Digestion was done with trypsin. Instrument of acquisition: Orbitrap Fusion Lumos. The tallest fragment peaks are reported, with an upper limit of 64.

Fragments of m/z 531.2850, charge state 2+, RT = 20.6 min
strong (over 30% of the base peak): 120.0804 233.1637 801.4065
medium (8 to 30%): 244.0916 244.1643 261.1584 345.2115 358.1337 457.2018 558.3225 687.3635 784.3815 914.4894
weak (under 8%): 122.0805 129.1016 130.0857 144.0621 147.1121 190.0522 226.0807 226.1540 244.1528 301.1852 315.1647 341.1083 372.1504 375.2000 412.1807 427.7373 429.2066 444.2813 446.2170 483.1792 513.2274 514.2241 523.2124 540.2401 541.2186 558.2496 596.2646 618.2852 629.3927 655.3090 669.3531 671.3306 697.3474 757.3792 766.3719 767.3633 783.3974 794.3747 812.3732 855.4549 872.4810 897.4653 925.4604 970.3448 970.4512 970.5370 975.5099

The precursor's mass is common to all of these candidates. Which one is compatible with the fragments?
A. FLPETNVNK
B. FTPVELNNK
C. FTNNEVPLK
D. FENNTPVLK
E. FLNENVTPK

Choice E (FLNENVTPK).

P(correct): 99%
Fragment annotation: 801.4065 [y7], 233.1637 [a2], 120.0804 [imm(F)], 244.1643 [y2], 345.2115 [y3], 914.4894 [y8], 687.3635 [y6], 261.1584 [b2], 784.3815 [y7-NH3], 558.3225 [y5], 457.2018 [int(NENV)], 244.0916 [int(NE)], 358.1337 [int(NEN)], 147.1121 [y1], 783.3974 [y7-H2O], 444.2813 [y4], 226.1540 [y2-H2O], 129.1016 [y1-H2O], 897.4653 [y8-NH3], 226.0807 [int(NE-H2O)], 669.3531 [y6-H2O], 375.2000 [b3], 130.0857 [y1-NH3], 315.1647 [int(NVT)], 618.2852 [b5]